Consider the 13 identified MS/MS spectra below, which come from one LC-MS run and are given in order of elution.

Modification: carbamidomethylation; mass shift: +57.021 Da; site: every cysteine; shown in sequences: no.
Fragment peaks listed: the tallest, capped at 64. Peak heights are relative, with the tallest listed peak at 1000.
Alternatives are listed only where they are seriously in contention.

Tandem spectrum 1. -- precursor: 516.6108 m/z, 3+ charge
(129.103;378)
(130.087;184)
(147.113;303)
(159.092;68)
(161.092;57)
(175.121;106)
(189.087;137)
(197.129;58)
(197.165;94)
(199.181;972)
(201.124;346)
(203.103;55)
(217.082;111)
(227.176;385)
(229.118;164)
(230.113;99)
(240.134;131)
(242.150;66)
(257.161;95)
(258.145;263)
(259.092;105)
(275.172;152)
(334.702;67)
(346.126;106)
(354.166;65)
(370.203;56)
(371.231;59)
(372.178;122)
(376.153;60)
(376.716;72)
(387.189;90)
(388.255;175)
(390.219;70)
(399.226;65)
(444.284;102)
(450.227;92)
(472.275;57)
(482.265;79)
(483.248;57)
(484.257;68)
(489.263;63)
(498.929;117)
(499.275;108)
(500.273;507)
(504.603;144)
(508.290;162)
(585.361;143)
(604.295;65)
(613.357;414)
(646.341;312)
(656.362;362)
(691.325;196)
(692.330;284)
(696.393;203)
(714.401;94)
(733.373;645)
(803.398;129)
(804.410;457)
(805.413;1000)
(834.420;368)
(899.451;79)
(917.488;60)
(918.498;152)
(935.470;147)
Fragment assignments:
- y1, 147.113
- y2, 275.172
- y3, 388.255
- y5, 646.341
- y6, 733.373
- y7, 834.420
- y8, 935.470
- b2, 258.145
- b3, 387.189
- b4, 500.273
- b5, 613.357
- b6, 714.401
- y1-H2O, 129.103
- y1-NH3, 130.087
- y2-H2O, 257.161
- y3-NH3, 371.231
- b2-H2O, 240.134
- b4-H2O, 482.265
- b4-NH3, 483.248
- b6-H2O, 696.393
- b7-H2O 2+, 399.226
- a4, 472.275
- a5, 585.361
- int(SEE), 346.126
- int(EEL-H2O), 354.166
- int(EEL), 372.178
Best match: KEELLTTSEELQK, probability 99%
Chemical formula: C66H114N16O26
Looks chimeric with: IILSDENVK (2+), giving b2 227.176, y4 489.263, y5 604.295, y6 691.325, y7 804.410, y8 917.488

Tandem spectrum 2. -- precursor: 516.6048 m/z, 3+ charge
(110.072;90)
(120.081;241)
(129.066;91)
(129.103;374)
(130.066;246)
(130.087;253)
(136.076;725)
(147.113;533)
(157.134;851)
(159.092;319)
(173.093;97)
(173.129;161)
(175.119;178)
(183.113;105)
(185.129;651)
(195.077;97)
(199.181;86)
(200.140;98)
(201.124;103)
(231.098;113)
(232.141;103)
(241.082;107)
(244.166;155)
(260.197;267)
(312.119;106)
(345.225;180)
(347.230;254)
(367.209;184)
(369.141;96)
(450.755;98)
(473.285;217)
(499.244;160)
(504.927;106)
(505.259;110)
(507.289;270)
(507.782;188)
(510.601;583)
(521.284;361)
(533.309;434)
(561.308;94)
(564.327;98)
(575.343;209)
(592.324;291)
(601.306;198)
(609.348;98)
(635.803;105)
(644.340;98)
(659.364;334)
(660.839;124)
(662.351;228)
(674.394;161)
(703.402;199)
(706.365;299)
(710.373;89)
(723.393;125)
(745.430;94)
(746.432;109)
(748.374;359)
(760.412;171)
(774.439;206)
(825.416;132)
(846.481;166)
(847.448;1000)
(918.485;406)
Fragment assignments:
- y1, 147.113
- y2, 260.197
- y3, 347.230
- y4, 533.309
- y5, 662.351
- y6, 825.416
- y11 2+, 660.839
- y12 2+, 710.373
- b6, 609.348
- b7, 723.393
- y1-H2O, 129.103
- y1-NH3, 130.087
- y5-H2O, 644.340
- b3-NH3, 367.209
- b4-H2O 2+, 232.141
- b5-NH3, 521.284
- b6-NH3, 592.324
- b7-NH3, 706.365
- b9-H2O 2+, 499.244
- b11-H2O 2+, 635.803
- a2, 200.140
- p-H2O 3+, 510.601
- int(GA), 129.066
- int(SL-CO), 173.129
- int(SL-H2O), 183.113
- int(SL), 201.124
- imm Y, 136.076
- imm W, 159.092
Best match: QVRPGANYEWSLK, probability 99%
Chemical formula: C70H106N20O20
Looks chimeric with: LASTWQGIR (2+), giving y1 175.119, b2 185.129, y3 345.225, y4 473.285, y5 659.364, y6 760.412, y7 847.448, y8 918.485

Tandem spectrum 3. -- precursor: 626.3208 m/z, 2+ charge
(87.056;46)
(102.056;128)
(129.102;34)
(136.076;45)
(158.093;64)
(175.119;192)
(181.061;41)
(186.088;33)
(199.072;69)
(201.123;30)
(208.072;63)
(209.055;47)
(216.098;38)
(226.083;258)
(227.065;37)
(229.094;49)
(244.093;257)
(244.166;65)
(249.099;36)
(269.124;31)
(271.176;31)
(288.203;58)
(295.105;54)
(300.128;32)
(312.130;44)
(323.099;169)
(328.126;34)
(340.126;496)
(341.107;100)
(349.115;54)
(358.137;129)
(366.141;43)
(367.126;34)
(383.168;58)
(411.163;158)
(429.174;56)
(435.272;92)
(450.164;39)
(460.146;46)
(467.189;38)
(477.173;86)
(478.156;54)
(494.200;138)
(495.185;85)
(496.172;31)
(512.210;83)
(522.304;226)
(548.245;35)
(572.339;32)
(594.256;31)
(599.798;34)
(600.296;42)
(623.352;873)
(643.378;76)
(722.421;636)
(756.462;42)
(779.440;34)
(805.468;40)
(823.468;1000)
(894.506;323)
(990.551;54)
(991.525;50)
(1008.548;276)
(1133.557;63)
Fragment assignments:
- y1, 175.119
- y2, 288.203
- y3, 435.272
- y4, 522.304
- y5, 623.352
- y6, 722.421
- y7, 823.468
- y8, 894.506
- y9, 1008.548
- b2, 244.093
- b3, 358.137
- b4, 429.174
- y1-NH3, 158.093
- y2-NH3, 271.176
- y9-NH3, 991.525
- b2-H2O, 226.083
- b2-NH3, 227.065
- b3-H2O, 340.126
- b3-NH3, 341.107
- b4-H2O, 411.163
- b5-H2O, 512.210
- a1, 102.056
- a2, 216.098
- int(NA), 186.088
- int(TV), 201.123
- int(NN), 229.094
- int(NNA), 300.128
- imm N, 87.056
Best match: ENNATVTSFIR, probability 99%
Chemical formula: C53H86N16O19
Looks chimeric with: QHVTKPVVAYIAGVTAPK (3+), giving y2 244.166, y6 572.339, y7 643.378, y8 756.462, y10 990.551

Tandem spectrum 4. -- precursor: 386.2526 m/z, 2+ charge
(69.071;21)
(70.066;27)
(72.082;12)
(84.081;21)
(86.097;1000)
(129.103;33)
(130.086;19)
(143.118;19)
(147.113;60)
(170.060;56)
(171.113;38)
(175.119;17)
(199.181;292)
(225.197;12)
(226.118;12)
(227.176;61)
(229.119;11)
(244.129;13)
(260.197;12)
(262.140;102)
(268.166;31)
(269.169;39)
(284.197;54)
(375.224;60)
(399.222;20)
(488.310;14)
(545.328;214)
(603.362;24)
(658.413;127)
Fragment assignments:
- y1, 147.113
- y2, 262.140
- y3, 375.224
- y4, 488.310
- y5, 545.328
- y6, 658.413
- b2, 227.176
- b3, 284.197
- y1-H2O, 129.103
- y1-NH3, 130.086
- y2-H2O, 244.129
- a2, 199.181
- int(LG-CO), 143.118
- int(LG), 171.113
- int(LD), 229.119
- int(GLLD), 399.222
- imm K-NH3, 84.081
- imm L/I, 86.097
Best match: ILGLLDK, probability 99%
Chemical formula: C36H66N8O10

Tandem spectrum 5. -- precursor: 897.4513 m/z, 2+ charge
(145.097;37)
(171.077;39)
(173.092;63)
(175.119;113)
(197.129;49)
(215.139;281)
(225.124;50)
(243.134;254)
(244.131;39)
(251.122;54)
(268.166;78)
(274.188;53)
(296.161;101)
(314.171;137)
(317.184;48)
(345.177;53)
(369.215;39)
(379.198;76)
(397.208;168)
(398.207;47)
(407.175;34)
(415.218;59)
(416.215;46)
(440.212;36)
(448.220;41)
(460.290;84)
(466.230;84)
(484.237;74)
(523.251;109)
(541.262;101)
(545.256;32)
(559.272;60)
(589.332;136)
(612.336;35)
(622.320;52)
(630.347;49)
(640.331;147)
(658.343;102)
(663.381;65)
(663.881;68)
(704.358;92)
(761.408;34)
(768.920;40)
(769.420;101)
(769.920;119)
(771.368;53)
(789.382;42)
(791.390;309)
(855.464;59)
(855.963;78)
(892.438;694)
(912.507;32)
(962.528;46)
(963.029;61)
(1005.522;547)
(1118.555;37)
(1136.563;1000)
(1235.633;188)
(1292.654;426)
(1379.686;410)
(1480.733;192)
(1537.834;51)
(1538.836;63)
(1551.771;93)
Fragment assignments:
- y1, 175.119
- y2, 274.188
- y4, 460.290
- y5, 589.332
- y6, 704.358
- y7, 791.390
- y8, 892.438
- y9, 1005.522
- y10, 1136.563
- y11, 1235.633
- y12, 1292.654
- y13, 1379.686
- y14, 1480.733
- y15, 1551.771
- b2, 243.134
- b3, 314.171
- b4, 415.218
- b6, 559.272
- b7, 658.343
- b8, 789.382
- y10-H2O, 1118.555
- b2-H2O, 225.124
- b3-H2O, 296.161
- b4-H2O, 397.208
- b5-H2O, 484.237
- b6-H2O, 541.262
- b7-H2O, 640.331
- b8-H2O, 771.368
- a2, 215.139
- a7, 630.347
- int(AT-CO), 145.097
- int(AT), 173.092
- int(SGV), 244.131
- int(TSGV), 345.177
- b4-H2O isotope, 398.207
Best match: ELATSGVMLTSDESVVR, probability 99%
Chemical formula: C74H128N20O29S

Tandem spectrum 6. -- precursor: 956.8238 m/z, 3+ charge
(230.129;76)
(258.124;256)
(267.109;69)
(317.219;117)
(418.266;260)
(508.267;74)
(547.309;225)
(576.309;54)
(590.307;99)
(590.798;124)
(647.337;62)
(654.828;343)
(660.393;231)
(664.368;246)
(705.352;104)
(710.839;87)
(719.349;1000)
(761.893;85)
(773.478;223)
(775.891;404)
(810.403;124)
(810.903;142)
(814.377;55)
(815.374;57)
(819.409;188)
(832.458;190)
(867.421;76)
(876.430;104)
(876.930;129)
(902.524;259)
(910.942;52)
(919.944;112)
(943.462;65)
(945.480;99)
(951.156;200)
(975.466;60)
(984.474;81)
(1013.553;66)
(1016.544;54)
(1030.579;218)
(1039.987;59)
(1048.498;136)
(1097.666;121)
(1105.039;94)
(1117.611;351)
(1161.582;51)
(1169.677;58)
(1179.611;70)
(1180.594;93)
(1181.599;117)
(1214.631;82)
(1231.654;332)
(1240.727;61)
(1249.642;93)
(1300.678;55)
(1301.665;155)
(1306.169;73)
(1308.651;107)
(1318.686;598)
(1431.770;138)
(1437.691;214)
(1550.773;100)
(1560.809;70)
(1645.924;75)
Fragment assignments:
- y3, 317.219
- y4, 418.266
- y5, 547.309
- y6, 660.393
- y7, 773.478
- y8, 902.524
- y9, 1030.579
- y10, 1117.611
- y11, 1231.654
- y12, 1318.686
- y13, 1431.770
- y14, 1560.809
- y22 2+, 1249.642
- y23 2+, 1306.169
- b2, 258.124
- b4, 508.267
- b5, 664.368
- b7, 832.458
- b9, 1016.544
- b10, 1179.611
- b10 2+, 590.307
- b11, 1308.651
- b11 2+, 654.828
- b12, 1437.691
- b12 2+, 719.349
- b13, 1550.773
- b13 2+, 775.891
- b14 2+, 819.409
- b15 2+, 876.430
- b16 2+, 919.944
- b18 2+, 1048.498
- b19 2+, 1105.039
- b20 2+, 1161.582
- y9-NH3, 1013.553
- y11-NH3, 1214.631
- y12-H2O, 1300.678
- y12-NH3, 1301.665
- b5-NH3, 647.337
- b12-NH3 2+, 710.839
- b14-H2O 2+, 810.403
- b14-NH3 2+, 810.903
- b15-H2O 2+, 867.421
- b16-H2O 2+, 910.942
- b17-NH3 2+, 975.466
- b18-NH3 2+, 1039.987
- a2, 230.129
- p-NH3 3+, 951.156
- b10 2+ isotope, 590.798
- b15 2+ isotope, 876.930
- b10 isotope, 1180.594
- b10 2nd isotope, 1181.599
Best match: WAIHRPAPSYEELSNSQELLETGIK, probability 98%
Chemical formula: C128H198N34O41

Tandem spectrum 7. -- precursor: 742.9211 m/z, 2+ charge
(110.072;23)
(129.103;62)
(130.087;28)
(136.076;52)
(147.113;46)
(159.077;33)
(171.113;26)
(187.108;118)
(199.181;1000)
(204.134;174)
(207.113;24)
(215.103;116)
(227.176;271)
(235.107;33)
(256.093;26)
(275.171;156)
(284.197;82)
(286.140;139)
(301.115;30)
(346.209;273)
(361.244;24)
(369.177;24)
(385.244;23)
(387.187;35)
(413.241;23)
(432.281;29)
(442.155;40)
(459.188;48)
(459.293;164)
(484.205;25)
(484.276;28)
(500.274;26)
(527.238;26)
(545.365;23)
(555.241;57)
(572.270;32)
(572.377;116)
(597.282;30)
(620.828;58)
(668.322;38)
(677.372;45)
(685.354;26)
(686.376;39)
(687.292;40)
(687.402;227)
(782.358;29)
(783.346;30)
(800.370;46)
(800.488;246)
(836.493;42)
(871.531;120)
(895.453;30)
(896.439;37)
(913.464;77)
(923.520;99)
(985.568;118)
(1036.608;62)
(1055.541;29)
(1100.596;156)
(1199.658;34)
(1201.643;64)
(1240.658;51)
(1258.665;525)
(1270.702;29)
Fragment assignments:
- y1, 147.113
- y2, 204.134
- y3, 275.171
- y4, 346.209
- y5, 459.293
- y6, 572.377
- y7, 687.402
- y8, 800.488
- y9, 871.531
- y10, 985.568
- y11, 1100.596
- y12, 1201.643
- y13, 1258.665
- y14 2+, 686.376
- b2, 227.176
- b3, 284.197
- b4, 385.244
- b5, 500.274
- b7, 685.354
- b9, 913.464
- y1-H2O, 129.103
- y1-NH3, 130.087
- y2-NH3, 187.108
- y13-H2O, 1240.658
- y13-H2O 2+, 620.828
- y14-H2O 2+, 677.372
- b7-NH3, 668.322
- b9-H2O, 895.453
- b9-NH3, 896.439
- a2, 199.181
- int(GT), 159.077
- int(IG), 171.113
- int(DNA), 301.115
- int(IGTD), 387.187
- int(ALDI), 413.241
Best match: LIGTDNALDIIAAGK, probability 99%
Chemical formula: C65H113N17O22
Looks chimeric with: DVAYLSYQLATIK (2+), giving b2 215.103, b3 286.140, y3 361.244, y4 432.281, y5 545.365, y7 836.493, y8 923.520, y9 1036.608, y10 1199.658, y11 1270.702

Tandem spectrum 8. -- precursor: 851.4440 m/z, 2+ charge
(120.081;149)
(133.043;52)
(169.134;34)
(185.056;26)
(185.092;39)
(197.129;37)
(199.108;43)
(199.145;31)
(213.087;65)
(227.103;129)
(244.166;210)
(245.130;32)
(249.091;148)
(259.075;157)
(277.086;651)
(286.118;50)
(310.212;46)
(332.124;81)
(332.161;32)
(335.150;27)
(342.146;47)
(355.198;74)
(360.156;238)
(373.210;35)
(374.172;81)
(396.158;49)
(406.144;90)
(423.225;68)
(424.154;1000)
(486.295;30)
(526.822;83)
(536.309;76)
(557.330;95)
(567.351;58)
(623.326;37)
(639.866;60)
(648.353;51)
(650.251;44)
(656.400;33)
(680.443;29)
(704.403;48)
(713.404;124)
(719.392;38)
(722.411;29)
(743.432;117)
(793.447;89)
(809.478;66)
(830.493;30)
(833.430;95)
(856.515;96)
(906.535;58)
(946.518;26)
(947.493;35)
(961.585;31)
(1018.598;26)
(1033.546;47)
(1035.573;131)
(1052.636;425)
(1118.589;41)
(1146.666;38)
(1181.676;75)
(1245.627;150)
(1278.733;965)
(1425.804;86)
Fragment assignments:
- y2, 244.166
- y3, 373.210
- y4, 486.295
- y5, 557.330
- y6, 656.400
- y7, 743.432
- y8, 856.515
- y10, 1052.636
- y10 2+, 526.822
- y11, 1181.676
- y12, 1278.733
- y12 2+, 639.866
- y13, 1425.804
- y13 2+, 713.404
- b2, 277.086
- b3, 424.154
- b5, 650.251
- y3-H2O, 355.198
- y13-H2O 2+, 704.403
- b2-CH4SO, 213.087
- b2-H2O, 259.075
- b3-CH4SO, 360.156
- b3-H2O, 406.144
- a2, 249.091
- a3, 396.158
- int(PV-CO), 169.134
- int(PV), 197.129
- int(PE-CO), 199.108
- int(PE), 227.103
- int(FP), 245.130
- int(PVI), 310.212
- int(EFP), 374.172
- int(PEPV), 423.225
- int(PEPVI), 536.309
- int(PVISVA), 567.351
- imm F, 120.081
Best match: M[Oxidation]EFPEPVISVAIEPK, probability 99%
Chemical formula: C78H124N16O24S
Looks chimeric with: QVLHGISLLGQCPDSINASLICR (3+), giving y2 335.150, y5 648.353, y6 719.392, y7 833.430, y8 946.518, b9 961.585, b10 1018.598, y9 1033.546, b11 1146.666, y11 1245.627

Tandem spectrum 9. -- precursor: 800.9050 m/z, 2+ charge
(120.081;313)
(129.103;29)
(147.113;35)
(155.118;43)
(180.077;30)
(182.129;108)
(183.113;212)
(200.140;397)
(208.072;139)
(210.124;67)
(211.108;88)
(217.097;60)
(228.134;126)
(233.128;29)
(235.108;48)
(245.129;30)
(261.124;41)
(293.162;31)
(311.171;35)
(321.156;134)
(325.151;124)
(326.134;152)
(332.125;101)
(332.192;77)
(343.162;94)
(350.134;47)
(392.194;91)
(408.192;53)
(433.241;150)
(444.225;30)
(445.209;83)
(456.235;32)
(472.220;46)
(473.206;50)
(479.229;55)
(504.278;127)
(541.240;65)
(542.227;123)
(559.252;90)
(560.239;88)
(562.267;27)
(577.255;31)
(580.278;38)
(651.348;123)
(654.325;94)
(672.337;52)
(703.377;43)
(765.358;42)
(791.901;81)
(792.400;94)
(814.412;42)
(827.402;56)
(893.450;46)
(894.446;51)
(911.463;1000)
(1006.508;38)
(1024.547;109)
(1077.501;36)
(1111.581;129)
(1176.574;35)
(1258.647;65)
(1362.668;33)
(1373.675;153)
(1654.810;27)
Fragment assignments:
- y1, 147.113
- y3, 332.192
- y4, 433.241
- y5, 504.278
- y6, 651.348
- y7, 814.412
- y8, 911.463
- y8 2+, 456.235
- y9, 1024.547
- y10, 1111.581
- y11, 1258.647
- y12, 1373.675
- b2, 228.134
- b3, 343.162
- y1-H2O, 129.103
- y8-H2O, 893.450
- b2-H2O, 210.124
- b2-NH3, 211.108
- b3-H2O, 325.151
- b3-NH3, 326.134
- b4-H2O, 472.220
- b4-NH3, 473.206
- b5-H2O, 559.252
- b5-NH3, 560.239
- b6-H2O, 672.337
- a2, 200.140
- p-H2O 2+, 791.901
- int(FS-H2O), 217.097
- int(PY-CO), 233.128
- int(FS), 235.108
- int(PY), 261.124
- int(DFS-H2O), 332.125
- int(DFS), 350.134
- int(PYF), 408.192
- int(PYFA), 479.229
- int(PYFAT), 580.278
- imm F, 120.081
- p-H2O 2+ isotope, 792.400
- y8-H2O isotope, 894.446
Best match: QVDFSIPYFATGQK, probability 99%
Chemical formula: C75H109N17O22

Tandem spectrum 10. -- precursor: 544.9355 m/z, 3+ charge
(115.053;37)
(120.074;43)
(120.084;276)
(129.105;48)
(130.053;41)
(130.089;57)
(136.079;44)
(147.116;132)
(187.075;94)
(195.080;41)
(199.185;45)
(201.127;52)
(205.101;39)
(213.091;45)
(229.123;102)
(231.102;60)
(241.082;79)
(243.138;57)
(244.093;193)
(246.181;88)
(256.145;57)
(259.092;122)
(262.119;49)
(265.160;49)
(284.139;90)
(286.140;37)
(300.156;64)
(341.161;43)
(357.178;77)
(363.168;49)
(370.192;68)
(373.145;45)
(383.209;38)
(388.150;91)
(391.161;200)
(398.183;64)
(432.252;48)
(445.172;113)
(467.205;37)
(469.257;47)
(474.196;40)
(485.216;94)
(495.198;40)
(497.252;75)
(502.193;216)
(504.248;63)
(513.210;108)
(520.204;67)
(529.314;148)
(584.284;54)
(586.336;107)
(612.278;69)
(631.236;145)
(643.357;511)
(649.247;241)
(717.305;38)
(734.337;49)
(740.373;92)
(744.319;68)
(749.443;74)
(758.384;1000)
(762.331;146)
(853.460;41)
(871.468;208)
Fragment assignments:
- y2, 246.181
- y4, 529.314
- y4 2+, 265.160
- y5, 586.336
- y6, 643.357
- y7, 758.384
- y8, 871.468
- b2, 259.092
- b5, 520.204
- b6, 649.247
- b7, 762.331
- y1-H2O, 129.105
- y7-H2O, 740.373
- y8-H2O, 853.460
- b2-H2O, 241.082
- b3-H2O, 388.150
- b4-H2O, 445.172
- b5-H2O, 502.193
- b6-H2O, 631.236
- b7-H2O, 744.319
- a7, 734.337
- int(GG), 115.053
- int(GE), 187.075
- int(LD-CO), 201.127
- int(FG), 205.101
- int(LD), 229.123
- int(EL), 243.138
- int(GGE), 244.093
- int(PW-CO), 256.145
- int(FGG), 262.119
- int(PW), 284.139
- int(LDG), 286.140
- int(GEL), 300.156
- int(GPW), 341.161
- int(GGEL), 357.178
- int(PWV), 383.209
- int(EFGG), 391.161
- int(GGPW), 398.183
Best match: EEFGGELLDGGPWVK, probability 99%
Chemical formula: C75H109N17O24

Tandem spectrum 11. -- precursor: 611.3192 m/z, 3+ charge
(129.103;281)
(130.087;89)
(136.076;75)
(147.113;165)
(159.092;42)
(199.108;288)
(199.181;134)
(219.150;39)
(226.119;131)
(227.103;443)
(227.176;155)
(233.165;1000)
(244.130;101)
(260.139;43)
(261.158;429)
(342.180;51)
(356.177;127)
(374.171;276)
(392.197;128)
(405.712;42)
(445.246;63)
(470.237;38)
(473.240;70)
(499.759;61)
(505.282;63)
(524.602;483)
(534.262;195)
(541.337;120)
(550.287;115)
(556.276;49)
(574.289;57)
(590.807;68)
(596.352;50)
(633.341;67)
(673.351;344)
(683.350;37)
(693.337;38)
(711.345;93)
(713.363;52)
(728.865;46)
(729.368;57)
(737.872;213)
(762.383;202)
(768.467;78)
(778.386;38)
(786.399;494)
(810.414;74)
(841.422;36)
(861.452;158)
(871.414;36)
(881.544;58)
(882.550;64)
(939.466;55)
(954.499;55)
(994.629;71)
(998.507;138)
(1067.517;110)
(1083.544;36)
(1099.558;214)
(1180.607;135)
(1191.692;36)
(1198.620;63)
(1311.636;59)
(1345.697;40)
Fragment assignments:
- y1, 147.113
- y3, 392.197
- y4, 505.282
- y5, 633.341
- y6, 762.383
- y7, 861.452
- y8, 998.507
- y8 2+, 499.759
- y9, 1099.558
- y9 2+, 550.287
- y10, 1198.620
- y11, 1345.697
- y11 2+, 673.351
- y12 2+, 737.872
- y13 3+, 524.602
- b2, 261.158
- b13 2+, 786.399
- y1-H2O, 129.103
- y1-NH3, 130.087
- y2-NH3, 244.130
- y10-H2O, 1180.607
- y10-H2O 2+, 590.807
- y12-H2O 2+, 728.865
- a2, 233.165
- int(PE-CO), 199.108
- int(PE), 227.103
- int(PEF), 374.171
- int(PEFV), 473.240
- int(PEFVT), 574.289
- int(PEFVTH), 711.345
- y12-H2O 2+ isotope, 729.368
Best match: FLPEFVTHVEQLMNK, probability 99%
Chemical formula: C85H130N20O23S

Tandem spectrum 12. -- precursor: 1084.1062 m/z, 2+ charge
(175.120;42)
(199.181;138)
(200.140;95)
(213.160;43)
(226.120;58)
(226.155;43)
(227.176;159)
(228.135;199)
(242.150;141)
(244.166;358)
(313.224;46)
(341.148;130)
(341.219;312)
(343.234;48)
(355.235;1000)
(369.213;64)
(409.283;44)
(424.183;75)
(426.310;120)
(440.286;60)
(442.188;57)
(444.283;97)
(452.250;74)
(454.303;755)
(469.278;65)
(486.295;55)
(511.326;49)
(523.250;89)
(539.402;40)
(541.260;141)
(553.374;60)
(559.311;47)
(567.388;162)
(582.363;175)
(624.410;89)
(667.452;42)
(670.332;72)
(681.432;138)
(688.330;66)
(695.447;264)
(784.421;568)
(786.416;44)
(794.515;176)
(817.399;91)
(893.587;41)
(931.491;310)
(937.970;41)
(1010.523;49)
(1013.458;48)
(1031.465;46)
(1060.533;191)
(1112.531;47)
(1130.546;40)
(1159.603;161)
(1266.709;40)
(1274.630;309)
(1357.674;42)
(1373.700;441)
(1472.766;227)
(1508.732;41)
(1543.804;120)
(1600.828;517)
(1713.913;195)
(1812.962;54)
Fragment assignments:
- y2, 244.166
- y3, 343.234
- y4, 444.283
- y5, 559.311
- y7, 784.421
- y8, 931.491
- y9, 1060.533
- y10, 1159.603
- y11, 1274.630
- y12, 1373.700
- y13, 1472.766
- y14, 1543.804
- y15, 1600.828
- y16, 1713.913
- b2, 227.176
- b3, 355.235
- b4, 454.303
- b5, 567.388
- b6, 624.410
- b7, 695.447
- b8, 794.515
- b9, 893.587
- y2-H2O, 226.155
- a2, 199.181
- a4, 426.310
- a7, 667.452
- int(QV-CO), 200.140
- int(VI), 213.160
- int(PQ), 226.120
- int(QV), 228.135
- int(IQ), 242.150
- int(PQD), 341.148
- int(IQV), 341.219
- int(PQDT), 442.188
- int(PQDTV), 541.260
Best match: IIQVIGAVVDVEFPQDTVPK, probability 99%
Chemical formula: C100H163N23O30

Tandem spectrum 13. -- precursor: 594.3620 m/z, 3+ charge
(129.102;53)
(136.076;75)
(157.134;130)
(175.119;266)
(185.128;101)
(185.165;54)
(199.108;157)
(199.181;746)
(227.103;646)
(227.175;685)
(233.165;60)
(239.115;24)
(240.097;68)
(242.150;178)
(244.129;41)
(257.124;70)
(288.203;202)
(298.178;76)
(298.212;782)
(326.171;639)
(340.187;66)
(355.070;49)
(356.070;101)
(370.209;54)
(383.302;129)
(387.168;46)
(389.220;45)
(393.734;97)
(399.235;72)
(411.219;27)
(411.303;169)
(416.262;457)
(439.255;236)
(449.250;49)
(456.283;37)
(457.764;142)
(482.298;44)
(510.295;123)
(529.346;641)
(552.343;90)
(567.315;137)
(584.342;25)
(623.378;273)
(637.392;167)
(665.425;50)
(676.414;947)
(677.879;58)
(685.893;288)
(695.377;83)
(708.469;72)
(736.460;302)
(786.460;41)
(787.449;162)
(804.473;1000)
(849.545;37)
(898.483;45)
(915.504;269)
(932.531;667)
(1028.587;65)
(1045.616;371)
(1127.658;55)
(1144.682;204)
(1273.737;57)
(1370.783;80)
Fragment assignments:
- y1, 175.119
- y2, 288.203
- y3, 416.262
- y4, 529.346
- y5, 676.414
- y6, 804.473
- y7, 932.531
- y8, 1045.616
- y9, 1144.682
- y10, 1273.737
- y11, 1370.783
- y11 2+, 685.893
- b2, 227.175
- b3, 298.212
- b6, 637.392
- b7, 736.460
- b8, 849.545
- y3-NH3, 399.235
- y6-NH3, 787.449
- y7-NH3, 915.504
- y8-NH3, 1028.587
- y9-NH3, 1127.658
- a2, 199.181
- a7, 708.469
- int(LA-CO), 157.134
- int(LA), 185.128
- int(PE-CO), 199.108
- int(PE), 227.103
- int(LQ), 242.150
- int(QQ), 257.124
- int(PEV), 326.171
- int(LPE), 340.187
- int(LQQ), 370.209
- int(QFI), 389.220
- int(ALPE), 411.219
- int(LPEV), 439.255
- int(PEVLQ), 567.315
- int(PEVLQQ), 695.377
Best match: LLALPEVLQQFIQLR, probability 99%
Chemical formula: C84H141N21O21

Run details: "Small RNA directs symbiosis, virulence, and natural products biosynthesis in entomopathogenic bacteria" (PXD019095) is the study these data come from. Sample: Photorhabdus laumondii. Cell pellets lysed in deoxycholate buffer, reduced with TCEP, alkylated with chloroacetamide, trypsin digested, desalted on C18 spin columns; nanoLC C18 30 min gradient on Q Exactive Plus, label-free quantification. For digestion, trypsin was used.